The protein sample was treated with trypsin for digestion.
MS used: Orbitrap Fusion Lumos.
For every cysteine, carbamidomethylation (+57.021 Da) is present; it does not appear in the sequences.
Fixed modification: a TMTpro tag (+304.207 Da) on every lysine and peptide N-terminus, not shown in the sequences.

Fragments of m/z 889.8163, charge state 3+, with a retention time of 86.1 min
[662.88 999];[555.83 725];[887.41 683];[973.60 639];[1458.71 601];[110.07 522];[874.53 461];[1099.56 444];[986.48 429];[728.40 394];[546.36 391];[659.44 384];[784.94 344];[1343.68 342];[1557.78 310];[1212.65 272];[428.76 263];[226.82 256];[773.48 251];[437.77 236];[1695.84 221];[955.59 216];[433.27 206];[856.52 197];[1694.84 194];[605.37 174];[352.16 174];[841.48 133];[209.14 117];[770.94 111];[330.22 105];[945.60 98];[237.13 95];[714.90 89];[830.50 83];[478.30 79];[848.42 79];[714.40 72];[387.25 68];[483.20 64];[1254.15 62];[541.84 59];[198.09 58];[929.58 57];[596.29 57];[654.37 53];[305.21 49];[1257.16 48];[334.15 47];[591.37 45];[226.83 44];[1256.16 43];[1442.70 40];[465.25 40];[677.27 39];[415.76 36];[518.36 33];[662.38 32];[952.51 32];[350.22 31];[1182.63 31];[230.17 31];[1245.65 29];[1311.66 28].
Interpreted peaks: 677.27 y(5), 887.41 y(7), 986.48 y(8), 1099.56 y(9), 1212.65 y(10), 1343.68 y(11), 1458.71 y(12), 1557.78 y(13), 1694.84 y(14), 433.27 b(1), 546.36 b(2), 659.44 b(3), 773.48 b(4), 874.53 b(5), 973.60 b(6), 555.83 b(7)^2, 605.37 b(8)^2, 662.88 b(9)^2, 728.40 b(10)^2, 784.94 b(11)^2, 841.48 b(12)^2, 856.52 b(5)-H2O, 955.59 b(6)-H2O, 654.37 b(9)-NH3^2, 518.36 a(2), 945.60 a(6), 209.14 VH-CO internal, 237.13 VH internal, 352.16 HVD internal, 483.20 HVDM internal, 110.07 imm H, 305.21 tag ion, 1695.84 y(14) iso1
Interpretation: QLINTVHVDMLIVPLRDEEE (99%)
Mass error: -0.1 ppm
Cleavages seen: 14 of 19
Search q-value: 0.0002
Precursor neutral mass: 2666.427 Da
Order taken from the database: P14-L15, R16-E20